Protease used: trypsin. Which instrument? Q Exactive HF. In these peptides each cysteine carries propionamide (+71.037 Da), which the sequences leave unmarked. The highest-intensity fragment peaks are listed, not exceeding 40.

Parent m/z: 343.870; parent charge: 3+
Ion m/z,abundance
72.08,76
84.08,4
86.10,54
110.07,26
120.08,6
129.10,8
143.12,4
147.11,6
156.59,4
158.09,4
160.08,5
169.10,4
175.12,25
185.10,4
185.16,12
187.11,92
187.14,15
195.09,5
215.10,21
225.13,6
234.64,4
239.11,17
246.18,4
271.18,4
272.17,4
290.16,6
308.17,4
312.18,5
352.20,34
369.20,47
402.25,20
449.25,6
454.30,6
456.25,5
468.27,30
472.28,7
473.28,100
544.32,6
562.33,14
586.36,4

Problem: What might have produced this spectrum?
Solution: HTLPLVGHR
Conf.: very high, 99%

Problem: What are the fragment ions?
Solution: imm V = 72.08; imm L/I = 86.10; imm H = 110.07; y2(2+) = 156.59; y1-17 = 158.09; y1 = 175.12; y3(2+) = 185.10; internal GH = 195.09; b4(2+) = 225.13; y4(2+) = 234.64; b2 = 239.11; y2 = 312.18; b3 = 352.20; y3 = 369.20; b4 = 449.25; y4 = 468.27; b5-18 = 544.32; b5 = 562.33

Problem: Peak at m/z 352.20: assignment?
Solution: Peak at m/z 352.20, assigned b3: the first 3 residues (HTL), charge 1+.

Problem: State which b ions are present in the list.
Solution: b2, b3, b4 and b5.